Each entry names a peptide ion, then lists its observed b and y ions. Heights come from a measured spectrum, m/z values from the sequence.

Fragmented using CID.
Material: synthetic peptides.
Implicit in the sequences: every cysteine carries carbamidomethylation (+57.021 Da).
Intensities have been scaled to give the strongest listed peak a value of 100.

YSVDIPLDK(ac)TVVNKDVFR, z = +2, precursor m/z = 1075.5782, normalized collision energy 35
421.256 (rel. 10) <y3>
465.198 (rel. 6) <b4>
536.283 (rel. 7) <y4>
578.282 (rel. 5) <b5>
624.359 (rel. 2) <y10^2+>
664.378 (rel. 4) <y5>
675.335 (rel. 2) <b6>
681.872 (rel. 3) <y11^2+>
738.414 (rel. 3) <y12^2+>
743.893 (rel. 1) <b13^2+>
778.421 (rel. 23) <y6>
786.941 (rel. 91) <y13^2+>
788.419 (rel. 6) <b7>
807.940 (rel. 1) <b14^2+>
843.483 (rel. 64) <y14^2+>
877.489 (rel. 19) <y7>
900.996 (rel. 14) <y15^2+>
903.446 (rel. 6) <b8>
914.988 (rel. 1) <b16^2+>
950.531 (rel. 9) <y16^2+>
976.557 (rel. 12) <y8>
994.047 (rel. 3) <y17^2+>
1247.711 (rel. 38) <y10>
1273.667 (rel. 2) <b11>
1362.738 (rel. 13) <y11>
1372.736 (rel. 2) <b12>
1475.822 (rel. 5) <y12>
1572.874 (rel. 100) <y13>
1685.958 (rel. 2) <y14>
1729.901 (rel. 8) <b15>
1800.985 (rel. 2) <y15>
1828.969 (rel. 2) <b16>
1976.037 (rel. 3) <b17>

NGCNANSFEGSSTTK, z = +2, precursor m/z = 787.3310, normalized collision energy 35
332.102 (rel. 12) <b3>
349.208 (rel. 21) <y3>
436.240 (rel. 29) <y4>
446.145 (rel. 4) <b4>
517.182 (rel. 50) <b5>
523.272 (rel. 25) <y5>
529.243 (rel. 8) <y10^2+>
580.294 (rel. 96) <y6>
621.784 (rel. 21) <y12^2+>
631.225 (rel. 33) <b6>
701.799 (rel. 50) <y13^2+>
709.336 (rel. 92) <y7>
718.257 (rel. 42) <b7>
730.310 (rel. 88) <y14^2+>
856.405 (rel. 50) <y8>
943.437 (rel. 100) <y9>
994.368 (rel. 17) <b9>
1051.390 (rel. 4) <b10>
1057.480 (rel. 88) <y10>
1128.517 (rel. 50) <y11>
1138.422 (rel. 8) <b11>
1225.454 (rel. 17) <b12>
1242.560 (rel. 38) <y12>

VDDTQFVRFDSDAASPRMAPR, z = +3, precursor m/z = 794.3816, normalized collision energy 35
272.172 (rel. 1) <y2>
343.209 (rel. 1) <y3>
364.205 (rel. 2) <y6^2+>
407.721 (rel. 1) <y7^2+>
474.249 (rel. 4) <y4>
478.758 (rel. 100) <y9^2+>
579.788 (rel. 21) <y11^2+>
637.301 (rel. 2) <y12^2+>
710.836 (rel. 12) <y13^2+>
713.318 (rel. 2) <b12^2+>
784.355 (rel. 1) <b14^2+>
954.448 (rel. 2) <b17^2+>
961.474 (rel. 2) <b8>
1055.487 (rel. 6) <b19^2+>
1104.013 (rel. 3) <b20^2+>
1223.569 (rel. 12) <b10>
1425.628 (rel. 20) <b12>

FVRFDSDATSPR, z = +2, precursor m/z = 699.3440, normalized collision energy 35
247.144 (rel. 1) <b2>
272.172 (rel. 4) <y2>
359.204 (rel. 3) <y3>
403.245 (rel. 6) <b3>
460.251 (rel. 3) <y4>
469.722 (rel. 1) <b8^2+>
531.289 (rel. 100) <y5>
550.314 (rel. 1) <b4>
576.276 (rel. 4) <y10^2+>
625.810 (rel. 1) <y11^2+>
646.315 (rel. 3) <y6>
665.341 (rel. 45) <b5>
733.348 (rel. 42) <y7>
752.373 (rel. 2) <b6>
848.374 (rel. 9) <y8>
867.400 (rel. 94) <b7>
938.437 (rel. 4) <b8>
995.443 (rel. 21) <y9>
1039.484 (rel. 4) <b9>
1126.516 (rel. 10) <b10>
1223.569 (rel. 2) <b11>

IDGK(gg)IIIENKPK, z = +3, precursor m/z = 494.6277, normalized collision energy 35
229.118 (rel. 7) <b2>
243.655 (rel. 2) <y4^2+>
244.166 (rel. 5) <y2>
321.184 (rel. 1) <b5^2+>
364.719 (rel. 15) <y6^2+>
372.261 (rel. 3) <y3>
377.727 (rel. 2) <b6^2+>
421.261 (rel. 7) <y7^2+>
434.269 (rel. 2) <b7^2+>
477.803 (rel. 2) <y8^2+>
486.303 (rel. 2) <y4>
528.278 (rel. 3) <b4>
598.872 (rel. 4) <y9^2+>
615.346 (rel. 21) <y5>
619.859 (rel. 2) <b10^2+>
627.382 (rel. 77) <y10^2+>
641.362 (rel. 12) <b5>
668.385 (rel. 1) <b11^2+>
684.896 (rel. 100) <y11^2+>
728.430 (rel. 21) <y6>
754.446 (rel. 12) <b6>
841.514 (rel. 3) <y7>
867.530 (rel. 2) <b7>
954.598 (rel. 1) <y8>

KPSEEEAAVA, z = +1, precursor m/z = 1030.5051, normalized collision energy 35
571.272 (rel. 3) <b5>
700.315 (rel. 6) <b6>
771.352 (rel. 12) <b7>
805.357 (rel. 1) <y8>
842.389 (rel. 35) <b8>
902.410 (rel. 2) <y9>
941.457 (rel. 100) <b9>

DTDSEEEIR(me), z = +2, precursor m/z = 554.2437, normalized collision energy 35
189.135 (rel. 37) <y1>
217.082 (rel. 24) <b2>
302.219 (rel. 32) <y2>
332.109 (rel. 15) <b3>
345.177 (rel. 2) <y5^2+>
388.693 (rel. 4) <y6^2+>
419.141 (rel. 20) <b4>
431.261 (rel. 31) <y3>
446.206 (rel. 14) <y7^2+>
496.730 (rel. 15) <y8^2+>
548.183 (rel. 9) <b5>
560.304 (rel. 46) <y4>
677.226 (rel. 17) <b6>
689.346 (rel. 44) <y5>
776.378 (rel. 58) <y6>
806.269 (rel. 15) <b7>
891.405 (rel. 100) <y7>
919.353 (rel. 34) <b8>